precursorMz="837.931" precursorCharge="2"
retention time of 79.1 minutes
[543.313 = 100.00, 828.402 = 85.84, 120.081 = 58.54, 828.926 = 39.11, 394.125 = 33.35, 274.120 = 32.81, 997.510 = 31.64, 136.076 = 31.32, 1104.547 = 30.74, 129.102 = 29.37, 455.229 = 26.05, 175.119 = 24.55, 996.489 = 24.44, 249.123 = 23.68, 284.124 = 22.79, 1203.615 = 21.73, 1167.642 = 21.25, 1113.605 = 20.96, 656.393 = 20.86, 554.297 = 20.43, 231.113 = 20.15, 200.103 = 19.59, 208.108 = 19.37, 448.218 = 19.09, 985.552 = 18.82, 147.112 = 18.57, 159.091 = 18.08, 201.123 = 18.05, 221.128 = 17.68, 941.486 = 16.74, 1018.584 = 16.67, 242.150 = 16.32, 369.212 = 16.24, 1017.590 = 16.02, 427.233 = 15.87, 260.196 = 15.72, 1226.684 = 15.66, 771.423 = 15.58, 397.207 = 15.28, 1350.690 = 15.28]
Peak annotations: y1+ +R (175.12), y7+ (828.40), y8+ +I (941.49), y9+ +Y (1104.55), y10+ +V (1203.62), y11+ +F (1350.69), b2-H2O+ (208.11), b4-NH3+ (455.23), b5-NH3+ (554.30), precursor-H2O++ (828.93), immonium F (120.08), immonium Y (136.08)
Ranked matches:
1. QPVFVYIPPC(cam)GELR: 90%
Modifications: carbamidomethylation on C10
Elemental formula: C78H119N19O20S
Explained intensity: 37%
Cleavages seen: 6 of 13
From protein: Acetyl-CoA carboxylase (PANT1444_LOCUS14218, A0A7S0HNJ0)
Order not shown by the fragments: Q1-V3, P8-L13

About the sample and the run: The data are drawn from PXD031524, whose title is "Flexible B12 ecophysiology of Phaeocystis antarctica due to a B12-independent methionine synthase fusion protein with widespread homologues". Sample source (organism): Phaeocystis antarctica. Proteins were cut into peptides with trypsin. Note that the instrument was Q Exactive.